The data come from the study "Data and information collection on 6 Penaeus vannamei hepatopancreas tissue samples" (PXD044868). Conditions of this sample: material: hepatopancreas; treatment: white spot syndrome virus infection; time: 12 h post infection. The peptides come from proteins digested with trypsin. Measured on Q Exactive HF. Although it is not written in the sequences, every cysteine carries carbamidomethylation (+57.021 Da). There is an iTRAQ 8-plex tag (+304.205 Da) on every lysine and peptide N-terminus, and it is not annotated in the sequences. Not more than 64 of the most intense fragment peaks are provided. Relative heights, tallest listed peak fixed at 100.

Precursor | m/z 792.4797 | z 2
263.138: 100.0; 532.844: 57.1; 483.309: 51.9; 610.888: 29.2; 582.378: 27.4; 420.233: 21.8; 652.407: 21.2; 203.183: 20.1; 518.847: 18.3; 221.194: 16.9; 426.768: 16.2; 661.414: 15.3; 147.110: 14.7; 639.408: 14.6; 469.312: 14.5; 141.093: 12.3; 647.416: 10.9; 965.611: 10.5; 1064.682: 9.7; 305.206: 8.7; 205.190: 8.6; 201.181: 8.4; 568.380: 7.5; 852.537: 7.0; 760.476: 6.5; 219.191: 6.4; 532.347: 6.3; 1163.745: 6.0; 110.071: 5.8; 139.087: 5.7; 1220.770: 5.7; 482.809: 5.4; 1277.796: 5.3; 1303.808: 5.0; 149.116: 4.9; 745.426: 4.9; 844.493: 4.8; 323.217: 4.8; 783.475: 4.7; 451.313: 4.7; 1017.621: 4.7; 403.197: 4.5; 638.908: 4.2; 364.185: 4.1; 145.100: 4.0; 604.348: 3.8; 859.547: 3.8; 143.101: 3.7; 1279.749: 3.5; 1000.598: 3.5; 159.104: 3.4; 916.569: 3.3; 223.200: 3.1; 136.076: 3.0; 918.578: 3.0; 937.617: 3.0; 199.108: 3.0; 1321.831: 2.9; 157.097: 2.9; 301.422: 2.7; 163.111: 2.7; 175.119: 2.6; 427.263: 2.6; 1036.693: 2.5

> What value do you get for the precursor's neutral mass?
Subtract 1.00728 from the m/z and multiply the result by 2: 1582.945 Da.

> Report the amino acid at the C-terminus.
F = phenylalanine.

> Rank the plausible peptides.
1. DKLVVGTPF (near certain)

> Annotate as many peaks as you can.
[(263.14, "y2"), (364.19, "y3"), (420.23, "b1"), (852.54, "b2"), (965.61, "b3"), (1064.68, "b4"), (532.84, "b4 2+"), (1163.75, "b5"), (582.38, "b5 2+"), (1220.77, "b6"), (610.89, "b6 2+"), (1321.83, "b7"), (661.41, "b7 2+"), (403.20, "y4-H2O"), (1303.81, "b7-H2O"), (652.41, "b7-H2O 2+"), (937.62, "a3"), (1036.69, "a4"), (783.48, "precursor-H2O 2+"), (157.10, "internal-VG"), (199.11, "internal-TP")]

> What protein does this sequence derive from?
chitinase (B5B0D3), residues 280 to 288; it is shared, with other genes numbering 2.

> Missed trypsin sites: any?
1 altogether: after K2.

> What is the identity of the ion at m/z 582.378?
Peak at m/z 582.378, assigned b5 2+: the first 5 residues (DKLVV), charge 2+.